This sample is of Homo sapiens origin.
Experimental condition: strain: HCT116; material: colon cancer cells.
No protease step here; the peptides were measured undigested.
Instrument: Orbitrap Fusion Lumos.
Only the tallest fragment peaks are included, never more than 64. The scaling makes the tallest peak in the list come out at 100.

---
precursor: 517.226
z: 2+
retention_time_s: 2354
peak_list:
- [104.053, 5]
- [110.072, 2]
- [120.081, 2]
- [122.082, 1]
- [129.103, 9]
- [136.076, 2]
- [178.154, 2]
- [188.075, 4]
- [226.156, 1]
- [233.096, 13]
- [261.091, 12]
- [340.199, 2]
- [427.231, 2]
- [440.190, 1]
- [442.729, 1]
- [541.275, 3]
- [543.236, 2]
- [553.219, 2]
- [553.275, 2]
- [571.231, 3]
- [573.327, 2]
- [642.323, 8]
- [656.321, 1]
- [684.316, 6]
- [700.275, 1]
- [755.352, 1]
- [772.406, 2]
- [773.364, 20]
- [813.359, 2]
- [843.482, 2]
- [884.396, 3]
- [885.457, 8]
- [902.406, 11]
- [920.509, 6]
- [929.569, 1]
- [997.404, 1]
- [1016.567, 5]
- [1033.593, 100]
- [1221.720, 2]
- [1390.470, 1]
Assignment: MEMTNSHLA - almost certain, 99%
PTMs: none
Molecular formula: C41H68N12O15S2
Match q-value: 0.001
Species: Homo sapiens
Observed mass: 1032.437 Da
Identified fragments: 104.053 imm. M | 110.072 imm. H | 233.096 a2 | 261.091 b2 | 340.199 y3 | 427.231 y4 | 440.190 internal-TNSH | 541.275 y5 | 642.323 y6 | 755.352 y7-18 | 773.364 y7 | 884.396 y8-18 | 902.406 y8